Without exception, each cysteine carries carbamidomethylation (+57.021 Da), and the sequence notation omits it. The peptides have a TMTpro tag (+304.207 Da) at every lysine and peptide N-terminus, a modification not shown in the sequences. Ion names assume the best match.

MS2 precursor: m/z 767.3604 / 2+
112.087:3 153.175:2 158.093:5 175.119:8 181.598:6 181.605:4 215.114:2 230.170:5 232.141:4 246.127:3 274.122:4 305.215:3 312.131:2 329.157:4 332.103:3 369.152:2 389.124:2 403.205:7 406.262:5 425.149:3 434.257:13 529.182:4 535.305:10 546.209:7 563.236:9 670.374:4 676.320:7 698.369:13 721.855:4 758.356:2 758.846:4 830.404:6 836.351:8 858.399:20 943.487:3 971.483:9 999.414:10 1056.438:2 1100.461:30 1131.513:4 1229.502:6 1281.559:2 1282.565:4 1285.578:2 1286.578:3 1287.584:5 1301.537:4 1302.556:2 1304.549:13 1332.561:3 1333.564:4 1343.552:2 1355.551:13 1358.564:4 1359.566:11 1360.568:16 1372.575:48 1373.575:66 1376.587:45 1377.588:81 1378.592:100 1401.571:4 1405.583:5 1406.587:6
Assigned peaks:
175.119,y1
232.141,y2
403.205,y4
563.236,y5
676.320,y6
836.351,y7
999.414,y8
1100.461,y9
434.257,b1
535.305,b2
698.369,b3
858.399,b4
971.483,b5
1131.513,b6
158.093,y1-NH3
215.114,y2-NH3
329.157,y3-NH3
546.209,y5-NH3
406.262,a1
670.374,a3
830.404,a4
943.487,a5
758.356,precursor-H2O 2+
758.846,precursor-NH3 2+
332.103,internal CGN
389.124,internal CGNG
425.149,internal TYC
112.087,R-NH3 immonium
305.215,tag ion
Hits:
1. ETYCICGNGR 99%
Mods: only the fixed ones; Calculated monoisotopic mass: 1532.7036 Da; Error: +1.7 ppm; Explained intensity: 30%; Cleavages seen: 8 of 9; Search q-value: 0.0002; Source protein: Alpha-2-macroglobulin (A2M, Q7SIH1); Residues: 845-854; Observed mass: 1532.706 Da; Peptide ends: one end was not made by the enzyme

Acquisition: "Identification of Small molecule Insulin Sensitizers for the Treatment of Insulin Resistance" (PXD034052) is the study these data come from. The sample is from Mus musculus. The sample: multiplex: pooled TMTpro-16plex channels of mixed experimental conditions. Digest: trypsin. The instrument in this experiment was Orbitrap Eclipse; ions were fragmented by HCD.